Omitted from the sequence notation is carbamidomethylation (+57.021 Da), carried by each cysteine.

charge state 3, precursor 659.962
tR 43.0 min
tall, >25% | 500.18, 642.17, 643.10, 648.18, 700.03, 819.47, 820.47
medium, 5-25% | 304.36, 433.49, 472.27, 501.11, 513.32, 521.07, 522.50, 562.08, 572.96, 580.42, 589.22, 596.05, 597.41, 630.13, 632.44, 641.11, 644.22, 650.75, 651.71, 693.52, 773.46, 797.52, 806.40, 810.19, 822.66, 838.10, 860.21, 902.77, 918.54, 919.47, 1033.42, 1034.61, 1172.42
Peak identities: [(304.36, "y2"), (433.49, "y3"), (580.42, "y4"), (693.52, "y5"), (806.40, "y6"), (521.07, "y8^2+"), (810.19, "b8"), (513.32, "b11^2+"), (1172.42, "b12"), (643.10, "b13^2+"), (700.03, "b14^2+"), (773.46, "b15^2+"), (838.10, "b16^2+"), (902.77, "b17^2+")]
Ranking:
1. QM(+15.99)SFDGGAGASM(+15.99)IIFEER: probable, 90%
Modified residues: oxidation on M2 and oxidation on M12
Formula: C83H128N22O30S2
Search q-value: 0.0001
Source protein: Crh-like protein (HYQ45_018000, A0A8I3AGQ5)
Taxon: Verticillium longisporum
Neutral mass: 1976.864 Da
Stretches of unproven order: Q1-A8, G9-A10

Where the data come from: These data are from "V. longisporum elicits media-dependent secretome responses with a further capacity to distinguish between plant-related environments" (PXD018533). The biological material was derived from Verticillium longisporum. Sample details: strain: Vl43; material: culture supernatant (exoproteome); medium: simulated xylem medium; time: 4 days in test medium after 4 days pre-culture. Protease: trypsin. Mass spectrometer: LTQ Orbitrap Velos. Fragmentation method: CID. The fragment scans are low resolution (about ±0.5 m/z).